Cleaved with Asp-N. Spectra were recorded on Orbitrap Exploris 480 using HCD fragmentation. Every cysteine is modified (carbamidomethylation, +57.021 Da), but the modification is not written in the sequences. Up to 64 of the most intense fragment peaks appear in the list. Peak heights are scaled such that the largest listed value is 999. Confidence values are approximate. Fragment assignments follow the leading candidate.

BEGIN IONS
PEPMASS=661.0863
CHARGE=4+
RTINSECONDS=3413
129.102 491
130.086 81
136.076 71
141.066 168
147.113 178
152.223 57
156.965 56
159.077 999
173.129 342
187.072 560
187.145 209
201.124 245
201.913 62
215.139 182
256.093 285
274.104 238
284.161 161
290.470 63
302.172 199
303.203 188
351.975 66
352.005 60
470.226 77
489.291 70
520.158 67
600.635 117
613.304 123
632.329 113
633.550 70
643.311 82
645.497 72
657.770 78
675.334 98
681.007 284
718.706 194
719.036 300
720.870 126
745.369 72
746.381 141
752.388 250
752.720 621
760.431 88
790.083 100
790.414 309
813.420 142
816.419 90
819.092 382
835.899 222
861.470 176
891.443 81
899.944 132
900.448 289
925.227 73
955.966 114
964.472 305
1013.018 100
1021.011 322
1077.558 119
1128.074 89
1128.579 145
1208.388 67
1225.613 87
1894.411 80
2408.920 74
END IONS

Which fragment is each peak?
129.10: y1-H2O; 130.09: y1-NH3; 136.08: imm(Y); 147.11: y1; 159.08: a2; 173.13: SL-CO internal; 187.07: b2; 187.15: LT-CO internal; 201.12: SL internal; 215.14: LT internal; 256.09: b3-H2O; 274.10: b3; 284.16: SLT-H2O internal; 302.17: SLT internal; 303.20: y3; 470.23: b5-H2O; 613.30: y11 2+; 632.33: y6; 643.31: y17 3+; 681.01: y18 3+; 718.71: y19 3+; 719.04: y19 3+ iso1; 720.87: y13 2+; 752.39: b14 2+; 760.43: y7; 790.08: y21 3+; 819.09: y22 3+; 835.90: y15 2+; 861.47: y8; 891.44: y16-NH3 2+; 899.94: y16 2+; 955.97: y17-NH3 2+; 964.47: y17 2+; 1021.01: y18 2+; 1077.56: y19 2+; 1128.07: y20 2+; 1128.58: y20 2+ iso1; 1225.61: y11

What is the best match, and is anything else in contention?
1) DASLTIIEKDDSKSNYTKEAEGVK [99%]

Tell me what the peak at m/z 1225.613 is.
The ion at m/z 1225.613 is y11, corresponding to the last 11 residues (SNYTKEAEGVK), charge 1+.

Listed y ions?
y1, y3, y6, y7, y8, y11, y13, y15, y16, y17, y18, y19, y20, y21 and y22.